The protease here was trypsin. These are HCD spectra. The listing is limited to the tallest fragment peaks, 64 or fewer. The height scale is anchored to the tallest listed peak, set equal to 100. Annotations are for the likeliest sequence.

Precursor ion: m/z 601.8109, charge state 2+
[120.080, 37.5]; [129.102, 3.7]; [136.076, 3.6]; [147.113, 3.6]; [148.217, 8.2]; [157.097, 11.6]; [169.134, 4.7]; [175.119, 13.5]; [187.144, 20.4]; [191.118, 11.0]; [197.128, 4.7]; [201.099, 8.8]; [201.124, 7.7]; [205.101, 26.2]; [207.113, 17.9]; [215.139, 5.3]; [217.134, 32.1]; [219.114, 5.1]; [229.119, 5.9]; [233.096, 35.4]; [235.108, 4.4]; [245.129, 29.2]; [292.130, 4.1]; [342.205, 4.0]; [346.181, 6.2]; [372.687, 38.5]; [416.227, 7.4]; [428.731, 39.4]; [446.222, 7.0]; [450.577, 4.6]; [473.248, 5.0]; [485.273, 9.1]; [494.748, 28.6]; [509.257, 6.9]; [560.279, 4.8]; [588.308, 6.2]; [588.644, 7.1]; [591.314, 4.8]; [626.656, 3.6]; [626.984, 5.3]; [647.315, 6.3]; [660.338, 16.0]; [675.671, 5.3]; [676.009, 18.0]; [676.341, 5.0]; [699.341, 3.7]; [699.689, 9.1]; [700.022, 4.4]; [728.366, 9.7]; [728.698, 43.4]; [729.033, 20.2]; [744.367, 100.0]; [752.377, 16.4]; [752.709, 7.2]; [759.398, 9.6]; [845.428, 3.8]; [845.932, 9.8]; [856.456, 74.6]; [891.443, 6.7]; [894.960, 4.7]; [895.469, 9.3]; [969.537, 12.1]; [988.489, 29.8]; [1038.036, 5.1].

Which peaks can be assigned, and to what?
175.119,y1 +R
473.248,y4 +PSN
560.279,y5 +S
647.315,y6 +S
744.367,y7 +P
372.687,y7++
891.443,y8 +F
446.222,y8++
988.489,y9 +P
494.748,y9++
215.139,b2 +TL
197.128,b2-H2O
187.144,a2
120.080,imm. F

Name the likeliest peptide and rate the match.
1) TLPFPSSPSNR (confidence 99%)

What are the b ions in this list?
b2.